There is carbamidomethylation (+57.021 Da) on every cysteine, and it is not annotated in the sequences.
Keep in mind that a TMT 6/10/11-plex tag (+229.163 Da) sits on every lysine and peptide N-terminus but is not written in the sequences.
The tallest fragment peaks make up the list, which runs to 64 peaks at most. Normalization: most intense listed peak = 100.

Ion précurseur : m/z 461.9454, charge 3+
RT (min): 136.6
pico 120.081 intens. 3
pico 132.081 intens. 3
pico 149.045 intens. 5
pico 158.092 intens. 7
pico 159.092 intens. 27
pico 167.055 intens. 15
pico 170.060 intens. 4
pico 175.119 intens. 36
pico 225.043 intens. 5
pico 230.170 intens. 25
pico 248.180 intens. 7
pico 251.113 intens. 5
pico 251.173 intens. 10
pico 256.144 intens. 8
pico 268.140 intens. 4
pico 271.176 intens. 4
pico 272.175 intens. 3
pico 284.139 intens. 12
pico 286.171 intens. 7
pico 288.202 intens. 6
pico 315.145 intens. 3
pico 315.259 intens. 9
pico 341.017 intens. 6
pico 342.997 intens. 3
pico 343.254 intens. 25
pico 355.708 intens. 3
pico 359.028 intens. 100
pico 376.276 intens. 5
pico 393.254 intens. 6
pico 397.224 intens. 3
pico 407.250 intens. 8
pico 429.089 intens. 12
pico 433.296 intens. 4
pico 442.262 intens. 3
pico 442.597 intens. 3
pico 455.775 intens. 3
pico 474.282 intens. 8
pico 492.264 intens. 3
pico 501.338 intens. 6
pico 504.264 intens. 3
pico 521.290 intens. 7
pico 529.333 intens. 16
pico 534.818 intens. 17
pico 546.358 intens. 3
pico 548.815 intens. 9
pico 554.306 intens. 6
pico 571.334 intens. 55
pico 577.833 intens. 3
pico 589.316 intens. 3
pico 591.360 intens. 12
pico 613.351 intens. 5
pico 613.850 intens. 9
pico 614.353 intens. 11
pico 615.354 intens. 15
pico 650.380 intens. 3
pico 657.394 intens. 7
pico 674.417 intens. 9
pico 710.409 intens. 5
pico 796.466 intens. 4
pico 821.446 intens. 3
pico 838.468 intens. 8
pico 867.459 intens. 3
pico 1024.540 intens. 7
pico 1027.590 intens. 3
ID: LWQRPWLR [almost certain]
Mods: only the fixed ones
Elemental formula: C64[13C]4H103N18[15N]O12
Calculated monoisotopic mass: 1382.8138 Da
Precursor mass error: +0.4 ppm
Intensity explained: 51%
Cleavages seen: 7 of 7
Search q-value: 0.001
Protein match: 2-oxoglutarate and iron-dependent oxygenase domain-containing protein 3 (OGFOD3, Q6PK18)
Position in protein: 38-45
Protein's organism: Homo sapiens
Observed mass: 1382.814 Da
Order not shown by the fragments: none
Ion assignments:
158.092,y1-NH3
159.092,immonium W
175.119,y1
230.170,cleaved tag
256.144,internal-PW-CO
271.176,y2-NH3
284.139,internal-PW
286.171,y4++
288.202,y2
315.145,internal-WQ
315.259,a1
343.254,b1
355.708,y5-NH3++
397.224,internal-PWL
407.250,b4++
455.775,b5++
474.282,y3
501.338,a2
521.290,y7++
529.333,b2
548.815,b6++
554.306,y4-NH3
571.334,y4
657.394,b3
710.409,y5-NH3
796.466,b4-NH3
838.468,y6-NH3
1024.540,y7-NH3

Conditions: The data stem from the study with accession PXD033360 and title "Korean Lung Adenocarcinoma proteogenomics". The origin of the sample is Homo sapiens. Experimental condition: material: lung tissue; clinical group: never-smoker lung adenocarcinoma without EGFR or ALK alteration; extract: tryptic peptides, high-pH reversed-phase fraction, global proteome; fraction: 10. Digestion enzyme: trypsin. Note that the data were acquired on Q Exactive with HCD fragmentation.